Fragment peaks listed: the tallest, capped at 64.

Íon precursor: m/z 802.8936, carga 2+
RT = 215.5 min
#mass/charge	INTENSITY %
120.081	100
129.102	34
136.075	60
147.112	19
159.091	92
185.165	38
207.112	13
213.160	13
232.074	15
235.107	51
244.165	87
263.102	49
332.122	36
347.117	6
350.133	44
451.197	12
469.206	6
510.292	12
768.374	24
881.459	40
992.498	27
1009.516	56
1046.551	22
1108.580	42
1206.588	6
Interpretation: FDSFVQLEESYLK - very high
Elemental formula: C75H109N15O24
Explained intensity: 66%
Bonds covered: 8 of 12
Species: Pseudomonas putida
Precursor neutral mass: 1603.773 Da
Matched peaks: [(120.08, "immonium F"), (129.10, "y1-18"), (136.08, "immonium Y"), (147.11, "y1"), (235.11, "a2"), (263.10, "b2"), (332.12, "b3-18"), (350.13, "b3"), (510.29, "y4"), (768.37, "y6"), (881.46, "y7"), (992.50, "y8-17"), (1009.52, "y8"), (1108.58, "y9")]

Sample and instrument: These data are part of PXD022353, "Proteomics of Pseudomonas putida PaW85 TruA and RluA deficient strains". The sample derives from Pseudomonas putida KT2440. Sample conditions: strain: PaW85 (KT2440 isogenic); material: whole cells; genotype: wild type; medium: M9 glucose + casamino acids; time: mid-log phase. Digestion of the proteins employed trypsin. Instrument = LTQ Orbitrap XL.